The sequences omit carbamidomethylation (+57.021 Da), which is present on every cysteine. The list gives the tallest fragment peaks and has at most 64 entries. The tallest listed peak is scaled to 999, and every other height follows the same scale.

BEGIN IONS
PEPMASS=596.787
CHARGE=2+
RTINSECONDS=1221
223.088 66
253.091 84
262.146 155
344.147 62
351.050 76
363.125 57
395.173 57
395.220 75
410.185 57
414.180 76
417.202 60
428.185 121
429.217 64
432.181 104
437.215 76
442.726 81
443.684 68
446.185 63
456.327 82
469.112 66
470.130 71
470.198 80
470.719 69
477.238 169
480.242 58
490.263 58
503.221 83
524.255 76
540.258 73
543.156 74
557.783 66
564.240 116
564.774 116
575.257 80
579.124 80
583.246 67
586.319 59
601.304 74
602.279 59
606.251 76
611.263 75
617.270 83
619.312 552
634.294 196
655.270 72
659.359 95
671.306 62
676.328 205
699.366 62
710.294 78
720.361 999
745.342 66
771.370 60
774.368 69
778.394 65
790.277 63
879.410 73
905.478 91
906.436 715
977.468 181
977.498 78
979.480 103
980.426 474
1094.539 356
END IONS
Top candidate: TNAWTAATNSR, near certain, 99%
Modifications: none; Monoisotopic mass: 1191.5632 Da; Intensity explained: 36%; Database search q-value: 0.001; Order not shown by the fragments: T1-N2, T8-N9, S10-R11
Fragment assignments:
720.361	y7
906.436	y8
619.312	y6
977.468	y9
477.238	y4
262.146	y2
601.304	y6-H2O
602.279	y6-NH3

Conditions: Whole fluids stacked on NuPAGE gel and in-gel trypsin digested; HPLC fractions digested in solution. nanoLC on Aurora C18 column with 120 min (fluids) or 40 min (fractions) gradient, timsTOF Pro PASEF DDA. Peptides were generated by digestion with trypsin. Instrument for these spectra: timsTOF Pro.